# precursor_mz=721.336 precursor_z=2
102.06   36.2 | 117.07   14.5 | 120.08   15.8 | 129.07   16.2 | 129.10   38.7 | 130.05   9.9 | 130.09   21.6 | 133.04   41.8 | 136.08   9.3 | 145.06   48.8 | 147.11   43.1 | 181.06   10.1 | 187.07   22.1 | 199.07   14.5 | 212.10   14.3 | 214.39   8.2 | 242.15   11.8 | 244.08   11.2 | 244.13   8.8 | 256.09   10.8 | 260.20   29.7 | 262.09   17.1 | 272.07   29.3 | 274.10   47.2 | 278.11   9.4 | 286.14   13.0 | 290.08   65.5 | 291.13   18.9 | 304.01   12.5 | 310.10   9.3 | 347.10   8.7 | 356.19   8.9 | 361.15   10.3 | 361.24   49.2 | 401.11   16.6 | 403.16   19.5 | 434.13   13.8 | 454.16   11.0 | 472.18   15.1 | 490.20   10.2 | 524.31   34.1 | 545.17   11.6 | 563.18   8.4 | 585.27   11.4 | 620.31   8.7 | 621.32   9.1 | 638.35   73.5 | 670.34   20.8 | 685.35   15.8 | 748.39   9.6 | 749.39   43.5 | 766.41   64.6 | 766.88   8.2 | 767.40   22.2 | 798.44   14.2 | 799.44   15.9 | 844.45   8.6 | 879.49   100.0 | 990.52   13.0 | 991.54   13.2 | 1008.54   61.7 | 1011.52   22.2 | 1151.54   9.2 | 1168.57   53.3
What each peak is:
102.06	imm. E
117.07	a2
129.10	y1-H2O
130.09	y1-NH3
133.04	imm. C(cam)
136.08	imm. Y
145.06	b2
147.11	y1
187.07	int GE
242.15	int LQ
256.09	b3-H2O
260.20	y2
262.09	int EC[+57.0215]-CO
272.07	int EC[+57.0215]-H2O
274.10	b3
278.11	int NY
290.08	int EC[+57.0215]
347.10	int GEC[+57.0215]
356.19	int LQN
361.24	y3
403.16	int C[+57.0215]EL
434.13	b4
524.31	y4
545.17	b5-H2O
563.18	b5
621.32	y5-NH3
638.35	y5
748.39	y6-H2O
749.39	y6-NH3
766.41	y6
879.49	y7
990.52	y8-H2O
1008.54	y8
1151.54	y9-NH3
1168.57	y9
Suggested sequence: SGEC[+57.0215]ELQNYTLK, near certain, 99%
Modified residues: carbamidomethylation on C4
Explained intensity: 74%
Bonds covered: 10 of 11
From protein: NADH dehydrogenase subunit G (nuoG, A0AAI8MLV2)
Protein positions: 104-115
Precursor neutral mass: 1440.657 Da
Order not fixed by the main ion series: S1-G2

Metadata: This one is from Helicobacter cinaedi CCUG 18818 = ATCC BAA-847. Recorded for this sample: strain: ATCC BAA-847. Cleaved with trypsin. Mass spectrometer: Q Exactive HF.